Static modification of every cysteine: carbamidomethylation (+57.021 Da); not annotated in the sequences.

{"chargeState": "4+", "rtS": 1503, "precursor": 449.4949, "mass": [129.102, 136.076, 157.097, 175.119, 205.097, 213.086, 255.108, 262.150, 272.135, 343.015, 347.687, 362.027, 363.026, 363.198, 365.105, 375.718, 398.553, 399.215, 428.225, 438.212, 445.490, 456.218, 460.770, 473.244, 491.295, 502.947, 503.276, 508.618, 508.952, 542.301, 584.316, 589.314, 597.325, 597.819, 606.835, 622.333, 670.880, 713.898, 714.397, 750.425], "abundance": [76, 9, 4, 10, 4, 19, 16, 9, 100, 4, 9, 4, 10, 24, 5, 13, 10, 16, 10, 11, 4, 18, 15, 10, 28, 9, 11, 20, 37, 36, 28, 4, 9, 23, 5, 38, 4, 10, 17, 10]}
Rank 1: RDPSKQYGLKMKTSR
Estimated confidence: 0.99
Modified residues: none | Calculated monoisotopic mass: 1793.9570 Da | Precursor mass error: -3.6 ppm | Source protein: Proliferation-associated protein 2G4 (PA2G4, Q9UQ80) | Location: 249-263 | Species: Homo sapiens
Explained peaks:
m/z 136.076: immonium Y
m/z 175.119: y1+
m/z 213.086: int DP
m/z 255.108: b2-NH3+
m/z 262.150: y2+
m/z 272.135: b2+
m/z 347.687: b6-H2O++
m/z 363.198: y3+
m/z 375.718: y6++
m/z 428.225: a4+
m/z 438.212: b4-H2O+
m/z 456.218: b4+
m/z 460.770: y8++
m/z 491.295: y4+
m/z 508.618: y13+++
m/z 542.301: y9++
m/z 584.316: b5+
m/z 597.325: y10-H2O++
m/z 597.819: y10-NH3++
m/z 622.333: y5+
m/z 713.898: y12++
m/z 714.397: y12++ isotope
m/z 750.425: y6+

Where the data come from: The sample comes from Homo sapiens. Proteolysis: trypsin. Fragmentation | HCD.